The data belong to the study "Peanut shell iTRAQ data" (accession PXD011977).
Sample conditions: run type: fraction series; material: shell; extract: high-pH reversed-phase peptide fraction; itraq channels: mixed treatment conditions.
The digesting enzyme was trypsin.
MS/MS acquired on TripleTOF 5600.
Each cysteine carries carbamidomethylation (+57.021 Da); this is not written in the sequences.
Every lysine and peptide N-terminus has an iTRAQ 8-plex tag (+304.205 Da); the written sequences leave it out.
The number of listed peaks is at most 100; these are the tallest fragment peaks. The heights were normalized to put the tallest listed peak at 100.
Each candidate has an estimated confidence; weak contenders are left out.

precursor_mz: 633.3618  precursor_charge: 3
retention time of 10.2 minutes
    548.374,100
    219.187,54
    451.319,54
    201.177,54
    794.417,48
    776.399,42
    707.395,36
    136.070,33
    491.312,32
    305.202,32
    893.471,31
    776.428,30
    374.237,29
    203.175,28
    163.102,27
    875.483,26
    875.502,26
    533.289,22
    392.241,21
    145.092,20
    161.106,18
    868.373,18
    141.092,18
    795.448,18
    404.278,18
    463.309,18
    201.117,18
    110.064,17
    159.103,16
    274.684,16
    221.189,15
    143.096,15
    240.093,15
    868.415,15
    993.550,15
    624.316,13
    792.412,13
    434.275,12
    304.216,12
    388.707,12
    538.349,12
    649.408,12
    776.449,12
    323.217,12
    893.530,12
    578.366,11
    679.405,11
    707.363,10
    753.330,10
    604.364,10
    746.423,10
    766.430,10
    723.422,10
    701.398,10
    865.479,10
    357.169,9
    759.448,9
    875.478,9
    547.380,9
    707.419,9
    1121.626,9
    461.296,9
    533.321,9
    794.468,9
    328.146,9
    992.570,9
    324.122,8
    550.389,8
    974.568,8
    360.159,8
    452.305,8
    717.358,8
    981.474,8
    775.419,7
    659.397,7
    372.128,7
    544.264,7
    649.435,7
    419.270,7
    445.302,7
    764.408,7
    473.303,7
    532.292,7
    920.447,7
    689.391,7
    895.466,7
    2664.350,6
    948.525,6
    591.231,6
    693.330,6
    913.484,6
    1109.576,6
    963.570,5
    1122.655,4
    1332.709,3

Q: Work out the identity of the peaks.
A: 451.319 -> y1 +K, 548.374 -> y2 +P, 274.684 -> y2(2+), 649.408 -> y3 +T, 392.241 -> b1 +S, 491.312 -> b2 +V, 707.395 -> b4 +SE, 794.417 -> b5 +S, 893.471 -> b6 +V, 992.570 -> b7 +V, 473.303 -> b2-18, 776.399 -> b5-18, 875.478 -> b6-18, 1332.709 -> b10-18

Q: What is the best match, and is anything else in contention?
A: SVSESVVEQTPK
Certainty: 99%
Lower-ranked matches: none in contention

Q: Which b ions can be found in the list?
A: b1, b2, b4, b5, b6 and b7.